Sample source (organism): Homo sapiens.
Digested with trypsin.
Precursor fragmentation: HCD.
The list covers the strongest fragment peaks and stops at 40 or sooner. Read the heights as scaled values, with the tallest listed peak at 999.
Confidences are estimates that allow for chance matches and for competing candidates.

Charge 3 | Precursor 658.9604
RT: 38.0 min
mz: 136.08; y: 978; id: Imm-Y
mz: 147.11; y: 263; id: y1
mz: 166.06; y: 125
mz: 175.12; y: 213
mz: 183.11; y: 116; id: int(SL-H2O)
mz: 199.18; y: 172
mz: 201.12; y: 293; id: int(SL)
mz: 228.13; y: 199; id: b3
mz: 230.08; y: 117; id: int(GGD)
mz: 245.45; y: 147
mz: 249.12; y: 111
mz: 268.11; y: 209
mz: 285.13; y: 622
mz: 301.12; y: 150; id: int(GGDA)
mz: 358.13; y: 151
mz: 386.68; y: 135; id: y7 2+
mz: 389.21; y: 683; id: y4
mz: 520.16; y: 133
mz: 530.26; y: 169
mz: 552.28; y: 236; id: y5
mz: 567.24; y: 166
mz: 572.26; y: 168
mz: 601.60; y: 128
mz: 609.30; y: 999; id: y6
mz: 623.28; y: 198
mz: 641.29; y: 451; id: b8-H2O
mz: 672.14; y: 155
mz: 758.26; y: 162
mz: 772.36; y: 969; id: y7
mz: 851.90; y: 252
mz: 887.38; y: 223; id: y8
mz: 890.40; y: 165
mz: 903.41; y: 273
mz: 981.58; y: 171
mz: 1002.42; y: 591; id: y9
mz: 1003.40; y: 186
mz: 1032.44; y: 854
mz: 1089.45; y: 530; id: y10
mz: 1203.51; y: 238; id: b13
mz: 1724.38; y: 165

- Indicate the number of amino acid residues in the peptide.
  A total of 20 residues.

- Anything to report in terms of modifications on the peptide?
  Yes. Present: deamidation on N12.

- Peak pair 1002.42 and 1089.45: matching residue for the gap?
  The distance between the peaks is 87.03, which fits the residue mass of serine (S), 87.03.

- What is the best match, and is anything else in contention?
  IGGDAGTSLNSN[+0.9840]DYGYGGQK 99%

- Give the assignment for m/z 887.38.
  The peak at m/z 887.38 is assigned to y8, which represents the last 8 residues (DYGYGGQK), charge 1+.

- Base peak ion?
  That's y6 at m/z 609.30, in other words the last 6 residues (GYGGQK), charge 1+.